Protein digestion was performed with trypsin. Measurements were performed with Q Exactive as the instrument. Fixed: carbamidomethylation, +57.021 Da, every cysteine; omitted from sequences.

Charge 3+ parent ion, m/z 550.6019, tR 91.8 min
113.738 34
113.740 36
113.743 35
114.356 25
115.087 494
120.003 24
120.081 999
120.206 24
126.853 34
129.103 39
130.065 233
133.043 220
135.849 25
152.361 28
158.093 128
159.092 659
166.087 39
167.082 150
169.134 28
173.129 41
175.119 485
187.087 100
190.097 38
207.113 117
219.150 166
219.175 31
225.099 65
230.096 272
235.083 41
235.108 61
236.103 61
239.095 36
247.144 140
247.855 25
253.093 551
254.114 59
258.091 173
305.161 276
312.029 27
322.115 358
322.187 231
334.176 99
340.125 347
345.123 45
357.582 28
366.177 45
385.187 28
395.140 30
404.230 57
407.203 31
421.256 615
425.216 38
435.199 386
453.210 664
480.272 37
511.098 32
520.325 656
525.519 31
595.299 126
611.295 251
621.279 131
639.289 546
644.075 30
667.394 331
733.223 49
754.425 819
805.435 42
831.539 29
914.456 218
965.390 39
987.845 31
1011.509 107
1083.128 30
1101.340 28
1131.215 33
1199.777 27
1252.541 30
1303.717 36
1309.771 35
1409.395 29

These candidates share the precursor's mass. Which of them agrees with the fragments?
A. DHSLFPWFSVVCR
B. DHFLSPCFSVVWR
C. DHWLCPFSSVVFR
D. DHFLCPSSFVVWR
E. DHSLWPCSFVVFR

Best fit: E
The b and y ions that match come to 4 for A, 2 for B, 5 for C, 2 for D and 12 for E.

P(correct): 0.99
Peak identities:
175.119 y1
322.187 y2
421.256 y3
520.325 y4
667.394 y5
754.425 y6
914.456 y7
1011.509 y8
253.093 b2
340.125 b3
453.210 b4
639.289 b5
158.093 y1-NH3
305.161 y2-NH3
404.230 y3-NH3
235.083 b2-H2O
322.115 b3-H2O
435.199 b4-H2O
621.279 b5-H2O
965.390 b8-H2O
225.099 a2
425.216 a4
611.295 a5
207.113 internal-SF-CO
219.150 internal-FV-CO
230.096 internal-PC-CO
235.108 internal-SF
247.144 internal-FV
258.091 internal-PC
334.176 internal-SFV
345.123 internal-PCS
395.140 internal-CSF
120.081 immonium F
133.043 immonium C(cam)
159.092 immonium W